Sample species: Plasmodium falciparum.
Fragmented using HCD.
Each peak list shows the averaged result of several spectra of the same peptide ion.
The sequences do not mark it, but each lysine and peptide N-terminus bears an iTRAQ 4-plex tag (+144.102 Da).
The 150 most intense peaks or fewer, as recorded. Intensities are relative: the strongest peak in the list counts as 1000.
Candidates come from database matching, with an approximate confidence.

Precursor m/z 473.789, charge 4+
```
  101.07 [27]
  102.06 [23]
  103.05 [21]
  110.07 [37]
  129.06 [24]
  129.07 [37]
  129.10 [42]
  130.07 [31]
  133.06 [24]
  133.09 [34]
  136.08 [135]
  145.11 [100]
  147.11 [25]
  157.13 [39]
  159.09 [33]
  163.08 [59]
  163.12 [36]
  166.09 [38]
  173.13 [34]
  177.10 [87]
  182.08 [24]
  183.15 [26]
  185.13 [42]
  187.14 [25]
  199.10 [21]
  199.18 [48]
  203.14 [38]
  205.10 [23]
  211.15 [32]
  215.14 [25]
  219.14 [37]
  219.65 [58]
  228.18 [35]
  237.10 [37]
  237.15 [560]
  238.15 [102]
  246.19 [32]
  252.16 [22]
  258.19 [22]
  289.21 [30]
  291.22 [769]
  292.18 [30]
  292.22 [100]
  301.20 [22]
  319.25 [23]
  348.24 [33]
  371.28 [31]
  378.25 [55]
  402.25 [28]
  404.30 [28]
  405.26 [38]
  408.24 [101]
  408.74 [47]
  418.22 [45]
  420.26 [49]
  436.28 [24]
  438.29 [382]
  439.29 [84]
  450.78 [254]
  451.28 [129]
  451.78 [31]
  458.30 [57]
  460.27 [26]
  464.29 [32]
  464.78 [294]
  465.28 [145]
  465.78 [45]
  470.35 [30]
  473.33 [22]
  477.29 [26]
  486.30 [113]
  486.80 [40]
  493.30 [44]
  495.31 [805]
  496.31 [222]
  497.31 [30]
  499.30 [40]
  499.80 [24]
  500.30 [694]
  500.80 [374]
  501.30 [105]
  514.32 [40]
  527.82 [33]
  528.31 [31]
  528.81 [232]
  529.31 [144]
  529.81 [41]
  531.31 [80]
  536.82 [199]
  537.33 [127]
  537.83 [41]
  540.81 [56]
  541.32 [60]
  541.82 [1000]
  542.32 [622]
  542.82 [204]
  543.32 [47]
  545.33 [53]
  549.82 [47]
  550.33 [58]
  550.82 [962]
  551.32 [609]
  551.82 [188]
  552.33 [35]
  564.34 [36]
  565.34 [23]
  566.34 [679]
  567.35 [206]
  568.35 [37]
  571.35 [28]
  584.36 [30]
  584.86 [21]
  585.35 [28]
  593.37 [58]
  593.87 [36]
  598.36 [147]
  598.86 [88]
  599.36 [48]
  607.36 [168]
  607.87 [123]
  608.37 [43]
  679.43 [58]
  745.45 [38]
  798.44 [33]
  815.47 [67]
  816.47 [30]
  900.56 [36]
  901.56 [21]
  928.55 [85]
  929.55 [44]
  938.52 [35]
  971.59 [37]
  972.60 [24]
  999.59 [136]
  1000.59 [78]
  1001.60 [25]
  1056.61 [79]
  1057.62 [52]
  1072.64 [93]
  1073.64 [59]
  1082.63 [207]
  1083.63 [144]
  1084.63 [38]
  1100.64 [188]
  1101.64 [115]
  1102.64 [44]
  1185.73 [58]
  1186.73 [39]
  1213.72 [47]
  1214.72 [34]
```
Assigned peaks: int(AG-CO) 101.07 | int(AG) 129.07 | tag ion 145.11 | int(IA-CO) 157.13 | int(FG-CO) 177.10 | int(IA) 185.13 | int(TL-CO) 187.14 | int(FG) 205.10 | int(TL) 215.14 | y2++ 219.65 | y1 291.22 | y1 iso1 292.22 | b7++ 408.24 | b7++ iso1 408.74 | y2 438.29 | y2 iso1 439.29 | b8++ 464.78 | b8++ iso1 465.28 | b8++ iso2 465.78 | y3-H2O 477.29 | y3 495.31 | y3 iso1 496.31 | y3 iso2 497.31 | b9++ 500.30 | b9++ iso1 500.80 | b9++ iso2 501.30 | b4 514.32 | b10-H2O++ 541.82 | b10-H2O++ iso1 542.32 | b10-H2O++ iso2 542.82 | b10-H2O++ iso3 543.32 | y14+++ 545.33 | b10++ 550.82 | b10++ iso1 551.32 | b10++ iso2 551.82 | b10++ iso3 552.33 | y15+++ 564.34 | y4 566.34 | y4 iso1 567.35 | y4 iso2 568.35 | b5-H2O 593.37 | b11-H2O++ 598.36 | b11-H2O++ iso1 598.86 | b11-H2O++ iso2 599.36 | b11++ 607.36 | b11++ iso1 607.87 | b11++ iso2 608.37 | y5 679.43 | b7-NH3 798.44 | b7 815.47 | b7 iso1 816.47 | a8 900.56 | a8 iso1 901.56 | b8 928.55 | b8 iso1 929.55 | a9 971.59 | a9 iso1 972.60 | b9 999.59 | b9 iso1 1000.59 | b9 iso2 1001.60 | a10 1072.64 | a10 iso1 1073.64 | b10-H2O 1082.63 | b10-H2O iso1 1083.63 | b10-H2O iso2 1084.63 | b10 1100.64 | b10 iso1 1101.64 | b10 iso2 1102.64 | a11 1185.73 | a11 iso1 1186.73 | b11 1213.72 | b11 iso1 1214.72
Candidates, best first:
- GGVRPFGIATLIAGFK (firm, 99%)
PTMs: only the fixed ones | Chemical formula: C84[13C]6H146N22[15N]2O20 | Monoisotopic mass: 1891.1287 Da | Cleavages seen: 12 of 15